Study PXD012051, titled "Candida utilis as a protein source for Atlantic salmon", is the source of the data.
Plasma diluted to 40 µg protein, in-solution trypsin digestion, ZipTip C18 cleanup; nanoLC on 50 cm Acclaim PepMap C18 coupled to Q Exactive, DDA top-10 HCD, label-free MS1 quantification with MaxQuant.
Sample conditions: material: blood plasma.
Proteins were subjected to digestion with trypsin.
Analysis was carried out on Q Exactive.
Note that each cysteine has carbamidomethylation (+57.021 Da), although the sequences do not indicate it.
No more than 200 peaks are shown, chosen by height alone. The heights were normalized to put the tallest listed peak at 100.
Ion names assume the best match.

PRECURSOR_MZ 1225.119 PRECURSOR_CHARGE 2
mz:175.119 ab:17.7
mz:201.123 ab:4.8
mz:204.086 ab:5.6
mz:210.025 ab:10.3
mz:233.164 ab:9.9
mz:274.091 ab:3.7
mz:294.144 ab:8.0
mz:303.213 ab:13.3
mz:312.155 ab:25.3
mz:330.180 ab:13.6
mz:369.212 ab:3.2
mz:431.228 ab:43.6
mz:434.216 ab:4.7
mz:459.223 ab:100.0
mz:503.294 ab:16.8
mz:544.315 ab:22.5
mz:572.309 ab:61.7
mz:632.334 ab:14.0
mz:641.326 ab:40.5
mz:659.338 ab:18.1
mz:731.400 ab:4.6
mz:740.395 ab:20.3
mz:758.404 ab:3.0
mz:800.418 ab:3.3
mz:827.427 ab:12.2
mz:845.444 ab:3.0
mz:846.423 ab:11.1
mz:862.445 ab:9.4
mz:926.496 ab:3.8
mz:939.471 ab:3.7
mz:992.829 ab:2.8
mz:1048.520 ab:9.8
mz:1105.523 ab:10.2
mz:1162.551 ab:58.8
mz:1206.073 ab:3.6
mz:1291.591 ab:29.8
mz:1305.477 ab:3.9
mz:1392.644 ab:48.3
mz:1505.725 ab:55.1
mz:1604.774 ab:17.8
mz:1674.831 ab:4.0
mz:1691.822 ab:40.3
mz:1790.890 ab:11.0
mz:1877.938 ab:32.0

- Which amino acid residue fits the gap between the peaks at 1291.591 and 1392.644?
  The gap comes to 101.053. The residue that fits is threonine (T), residue mass 101.048.

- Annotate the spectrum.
  175.12  y1
201.12  internal-SI
294.14  b3-H2O
303.21  y2
312.16  b3
431.23  a4
459.22  b4
503.29  y4
544.32  a5
572.31  b5
632.33  y5
641.33  b6-H2O
659.34  b6
731.40  y6
740.40  b7-H2O
758.40  b7
827.43  b8-H2O
845.44  b8
846.42  y16++
862.45  y7
926.50  b9-H2O
939.47  y18++
1048.52  y9
1105.52  y10
1162.55  y11
1291.59  y12
1392.64  y13
1505.73  y14
1604.77  y15
1691.82  y16
1790.89  y17
1877.94  y18

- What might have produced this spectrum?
  [Gln->pyro-Glu]-QSIFISVSVLTEGGGEMVEAEKR
Confidence: very strong
Could also be: -

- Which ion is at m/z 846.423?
  The ion y16++ accounts for m/z 846.423: the last 16 residues (SVLTEGGGEMVEAEKR), charge 2+.